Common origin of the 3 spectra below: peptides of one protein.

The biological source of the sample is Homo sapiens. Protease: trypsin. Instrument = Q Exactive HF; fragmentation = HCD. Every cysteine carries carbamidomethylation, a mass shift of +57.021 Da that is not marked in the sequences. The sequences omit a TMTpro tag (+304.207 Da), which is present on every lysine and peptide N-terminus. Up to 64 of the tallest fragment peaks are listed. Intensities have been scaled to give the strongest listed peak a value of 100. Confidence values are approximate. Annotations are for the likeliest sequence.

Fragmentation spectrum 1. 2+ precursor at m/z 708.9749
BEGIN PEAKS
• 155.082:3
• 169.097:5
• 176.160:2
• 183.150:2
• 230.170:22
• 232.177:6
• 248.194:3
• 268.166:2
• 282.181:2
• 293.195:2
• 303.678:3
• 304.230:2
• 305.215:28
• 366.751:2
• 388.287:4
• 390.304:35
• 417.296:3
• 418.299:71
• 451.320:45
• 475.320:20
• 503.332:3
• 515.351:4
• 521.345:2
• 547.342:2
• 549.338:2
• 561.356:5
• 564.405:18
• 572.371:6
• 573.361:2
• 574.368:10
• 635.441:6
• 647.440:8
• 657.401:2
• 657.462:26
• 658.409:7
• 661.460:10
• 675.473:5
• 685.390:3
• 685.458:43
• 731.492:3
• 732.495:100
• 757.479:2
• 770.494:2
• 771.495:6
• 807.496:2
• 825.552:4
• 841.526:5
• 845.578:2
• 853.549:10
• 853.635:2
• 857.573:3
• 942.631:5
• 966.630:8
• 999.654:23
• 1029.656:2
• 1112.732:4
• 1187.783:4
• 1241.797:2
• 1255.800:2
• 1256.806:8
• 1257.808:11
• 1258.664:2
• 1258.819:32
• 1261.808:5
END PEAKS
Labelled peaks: int GP = 155.082; int PA = 169.097; int GPI = 268.166; int IPA = 282.181; intact tag = 305.215; y4++ = 366.751; a1 = 390.304; b1 = 418.299; y1 = 451.320; b2 = 475.320; y2 = 564.405; b3 = 572.371; y3 = 635.441; a4 = 657.462; b4 = 685.458; y4 = 732.495; a6 = 825.552; y5 = 845.578; b6 = 853.549; y6 = 942.631; b7 = 966.630; y7 = 999.654
Best match: IGPIPAIK, firm

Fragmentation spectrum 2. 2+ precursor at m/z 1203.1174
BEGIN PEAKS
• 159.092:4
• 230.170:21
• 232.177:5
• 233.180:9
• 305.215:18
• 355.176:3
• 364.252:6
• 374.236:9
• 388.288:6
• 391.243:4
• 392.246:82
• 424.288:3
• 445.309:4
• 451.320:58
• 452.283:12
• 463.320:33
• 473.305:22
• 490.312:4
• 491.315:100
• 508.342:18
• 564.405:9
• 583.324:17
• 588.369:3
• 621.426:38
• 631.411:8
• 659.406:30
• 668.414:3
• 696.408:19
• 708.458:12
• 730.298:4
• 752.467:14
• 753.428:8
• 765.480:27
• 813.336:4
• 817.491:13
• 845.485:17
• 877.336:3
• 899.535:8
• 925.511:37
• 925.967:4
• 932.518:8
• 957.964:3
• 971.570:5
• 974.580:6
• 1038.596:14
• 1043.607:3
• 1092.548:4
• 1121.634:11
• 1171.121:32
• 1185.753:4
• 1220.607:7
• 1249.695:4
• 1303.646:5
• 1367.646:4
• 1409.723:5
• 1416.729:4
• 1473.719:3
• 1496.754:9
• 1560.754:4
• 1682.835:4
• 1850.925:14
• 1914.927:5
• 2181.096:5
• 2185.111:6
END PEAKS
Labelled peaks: imm W = 159.092; intact tag = 305.215; int PAW = 355.176; a1 = 364.252; b1 = 392.246; y1 = 451.320; a2 = 463.320; b2-H2O = 473.305; b2 = 491.315; y2 = 564.405; b3 = 588.369; y3 = 621.426; a4 = 631.411; b4 = 659.406; y4 = 708.458; int PAWSCQ = 730.298; y5 = 765.480; a5 = 817.491; b5 = 845.485; y6 = 925.511; y14-CH4SO++ = 925.967; b6 = 932.518; y14++ = 957.964; y7 = 1038.596; b7 = 1092.548; y8-CH4SO = 1121.634; prec-CH4SO++ = 1171.121; b8 = 1220.607; y9-CH4SO = 1249.695; b9-CH4SO = 1303.646; b9 = 1367.646; y10-CH4SO = 1409.723; b10-CH4SO = 1416.729; y10 = 1473.719; y11-CH4SO = 1496.754; y11 = 1560.754; y12-CH4SO = 1682.835; y14-CH4SO = 1850.925; y14 = 1914.927
Best match: SVPAWSCQM[+15.9949]ICGSGLK, firm

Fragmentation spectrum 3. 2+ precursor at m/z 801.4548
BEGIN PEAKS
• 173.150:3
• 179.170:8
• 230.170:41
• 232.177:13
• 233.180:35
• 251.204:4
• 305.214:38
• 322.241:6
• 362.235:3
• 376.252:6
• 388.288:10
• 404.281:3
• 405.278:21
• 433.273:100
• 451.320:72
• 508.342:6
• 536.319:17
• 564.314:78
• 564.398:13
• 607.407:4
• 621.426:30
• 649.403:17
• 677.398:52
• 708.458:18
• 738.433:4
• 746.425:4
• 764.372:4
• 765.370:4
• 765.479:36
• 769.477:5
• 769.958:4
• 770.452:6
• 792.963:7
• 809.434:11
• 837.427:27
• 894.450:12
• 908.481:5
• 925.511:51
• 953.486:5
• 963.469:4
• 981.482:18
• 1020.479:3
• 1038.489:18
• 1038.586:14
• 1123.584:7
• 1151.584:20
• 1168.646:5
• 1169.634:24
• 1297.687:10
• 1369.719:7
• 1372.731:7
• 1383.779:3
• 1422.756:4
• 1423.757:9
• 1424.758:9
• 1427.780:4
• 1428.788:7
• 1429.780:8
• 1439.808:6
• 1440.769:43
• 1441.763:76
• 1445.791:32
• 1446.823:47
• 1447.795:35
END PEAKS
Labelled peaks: intact tag = 305.214; a1 = 405.278; b1 = 433.273; y1 = 451.320; a2 = 536.319; b2 = 564.314; y3 = 621.426; a3 = 649.403; b3 = 677.398; y4 = 708.458; y5 = 765.479; a4 = 809.434; b4 = 837.427; b5 = 894.450; y6-NH3 = 908.481; y6 = 925.511; a6 = 953.486; b6-H2O = 963.469; b6 = 981.482; y7 = 1038.586; b8 = 1151.584; y8 = 1169.634
Best match: QMICGSGLK, firm

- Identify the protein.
  Acetyl-CoA acetyltransferase, cytosolic (ACAT2, Q9BWD1).

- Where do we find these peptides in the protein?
  SVPAWSCQMICGSGLK (82-97), QMICGSGLK (89-97), IGPIPAIK (295-302).

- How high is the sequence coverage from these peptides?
  The peptides cover 24 of the 397 residues, i.e. 6%.